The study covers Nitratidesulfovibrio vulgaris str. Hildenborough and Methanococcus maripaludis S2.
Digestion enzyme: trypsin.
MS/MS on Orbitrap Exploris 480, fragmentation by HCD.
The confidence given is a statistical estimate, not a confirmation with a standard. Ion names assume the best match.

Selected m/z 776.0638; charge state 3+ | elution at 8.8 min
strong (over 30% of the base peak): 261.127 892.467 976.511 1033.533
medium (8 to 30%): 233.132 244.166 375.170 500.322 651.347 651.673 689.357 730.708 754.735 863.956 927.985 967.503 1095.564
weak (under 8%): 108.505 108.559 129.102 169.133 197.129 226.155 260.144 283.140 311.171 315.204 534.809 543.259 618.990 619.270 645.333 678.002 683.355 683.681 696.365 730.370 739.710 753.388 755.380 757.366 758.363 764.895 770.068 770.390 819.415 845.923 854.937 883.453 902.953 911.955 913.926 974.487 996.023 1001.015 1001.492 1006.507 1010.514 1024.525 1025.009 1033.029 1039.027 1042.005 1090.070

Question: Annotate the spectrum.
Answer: 244.17 (y2), 315.20 (y3), 500.32 (y5), 534.81 (y10^2+), 696.37 (y13^2+), 764.90 (y14^2+), 863.96 (y16^2+), 892.47 (y17^2+), 927.99 (y18^2+), 976.51 (y19^2+), 651.35 (y19^3+), 1033.53 (y20^2+), 689.36 (y20^3+), 1090.07 (y21^2+), 261.13 (b2), 375.17 (b3), 543.26 (b5), 913.93 (b17^2+), 1006.51 (b19^2+), 1042.01 (b20^2+), 129.10 (y1-18), 226.16 (y2-18), 854.94 (y16-18^2+), 883.45 (y17-18^2+), 967.50 (y19-18^2+), 1024.53 (y20-18^2+), 1025.01 (y20-17^2+), 197.13 (b2-64), 311.17 (b3-64), 755.38 (b14-18^2+), 233.13 (a2), 754.74 (precursor-64^3+), 770.07 (precursor-18^3+), 770.39 (precursor-17^3+), 283.14 (NPA internal)

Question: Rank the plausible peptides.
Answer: M(+15.99)INPAGPTHGHEIRPSDGKAPK (99%)